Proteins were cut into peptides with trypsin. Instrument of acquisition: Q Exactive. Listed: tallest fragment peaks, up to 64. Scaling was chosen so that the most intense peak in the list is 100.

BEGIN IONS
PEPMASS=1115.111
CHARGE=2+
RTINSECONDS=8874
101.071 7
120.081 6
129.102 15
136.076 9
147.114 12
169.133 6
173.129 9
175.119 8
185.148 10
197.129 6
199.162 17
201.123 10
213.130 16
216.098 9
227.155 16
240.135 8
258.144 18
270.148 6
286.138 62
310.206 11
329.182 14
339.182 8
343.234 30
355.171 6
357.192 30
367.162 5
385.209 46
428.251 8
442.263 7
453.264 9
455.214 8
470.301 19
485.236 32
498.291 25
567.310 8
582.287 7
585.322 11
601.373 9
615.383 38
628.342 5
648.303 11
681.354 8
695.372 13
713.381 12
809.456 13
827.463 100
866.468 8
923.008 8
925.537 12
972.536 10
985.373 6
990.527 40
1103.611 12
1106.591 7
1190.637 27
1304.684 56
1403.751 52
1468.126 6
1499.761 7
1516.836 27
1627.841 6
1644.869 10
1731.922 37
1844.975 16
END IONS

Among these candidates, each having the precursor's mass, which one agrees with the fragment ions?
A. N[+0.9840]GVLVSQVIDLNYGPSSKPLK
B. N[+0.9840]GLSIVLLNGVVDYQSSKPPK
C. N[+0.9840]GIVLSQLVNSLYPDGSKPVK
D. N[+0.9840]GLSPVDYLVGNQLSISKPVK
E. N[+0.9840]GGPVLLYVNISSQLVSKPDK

C, namely N[+0.9840]GIVLSQLVNSLYPDGSKPVK. Series b and y, matched ions: 4 for A, 7 for B, 20 for C, 4 for D and 1 for E.

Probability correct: 0.98
Ion assignments:
ion	m/z
Imm-Q	101.071
y1-H2O	129.102
Imm-Y	136.076
y1	147.114
internal PV-CO	169.133
internal LS-CO	173.129
internal PV	197.129
internal LS	201.123
internal SQ	216.098
a3	258.144
b3	286.138
internal LSQ	329.182
y3	343.234
b4	385.209
internal VLSQ	428.251
internal LSQL	442.263
a5	470.301
internal PDGSK	485.236
b5	498.291
b6-H2O	567.310
internal PDGSKP	582.287
b6	585.322
y6	615.383
b7-H2O	695.372
b7	713.381
y8	827.463
y16++	866.468
y17++	923.008
b9	925.537
y18++	972.536
y9	990.527
y10	1103.611
prec-NH3++	1106.591
y11	1190.637
y12	1304.684
y13	1403.751
y14	1516.836
y16	1731.922